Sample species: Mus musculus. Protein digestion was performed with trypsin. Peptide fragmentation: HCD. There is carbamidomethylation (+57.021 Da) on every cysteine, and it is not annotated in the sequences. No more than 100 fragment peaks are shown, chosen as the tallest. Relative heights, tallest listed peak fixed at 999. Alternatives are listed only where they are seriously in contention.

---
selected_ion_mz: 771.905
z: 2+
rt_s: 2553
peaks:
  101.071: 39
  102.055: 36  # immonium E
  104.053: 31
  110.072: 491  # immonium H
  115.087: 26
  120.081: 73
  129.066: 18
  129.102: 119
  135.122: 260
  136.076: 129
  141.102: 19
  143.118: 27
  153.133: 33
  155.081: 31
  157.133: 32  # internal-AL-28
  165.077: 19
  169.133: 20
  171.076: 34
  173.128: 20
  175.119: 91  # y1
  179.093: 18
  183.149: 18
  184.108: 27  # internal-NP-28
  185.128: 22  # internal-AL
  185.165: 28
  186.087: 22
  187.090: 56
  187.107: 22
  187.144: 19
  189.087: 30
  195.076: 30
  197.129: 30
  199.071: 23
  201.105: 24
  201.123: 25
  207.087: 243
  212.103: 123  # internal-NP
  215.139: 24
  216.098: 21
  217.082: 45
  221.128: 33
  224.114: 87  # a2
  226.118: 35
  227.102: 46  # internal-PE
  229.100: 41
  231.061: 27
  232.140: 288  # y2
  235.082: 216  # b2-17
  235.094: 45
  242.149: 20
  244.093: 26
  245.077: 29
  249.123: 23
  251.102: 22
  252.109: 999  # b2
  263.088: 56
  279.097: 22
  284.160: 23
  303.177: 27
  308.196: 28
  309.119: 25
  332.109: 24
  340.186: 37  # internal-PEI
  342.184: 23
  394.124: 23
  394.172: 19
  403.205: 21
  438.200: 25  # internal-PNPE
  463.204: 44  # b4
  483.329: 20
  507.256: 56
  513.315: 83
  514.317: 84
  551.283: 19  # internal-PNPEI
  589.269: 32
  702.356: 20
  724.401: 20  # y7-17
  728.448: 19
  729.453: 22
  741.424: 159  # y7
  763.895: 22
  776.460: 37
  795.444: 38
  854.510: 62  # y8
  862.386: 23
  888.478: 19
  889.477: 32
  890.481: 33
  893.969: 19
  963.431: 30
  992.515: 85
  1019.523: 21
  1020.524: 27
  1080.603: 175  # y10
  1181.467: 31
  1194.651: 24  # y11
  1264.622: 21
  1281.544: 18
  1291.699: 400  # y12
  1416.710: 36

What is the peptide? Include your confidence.
HNPNPEIPALLDGR (0.99)

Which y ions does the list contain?
y1, y2, y7, y8, y10, y11 and y12.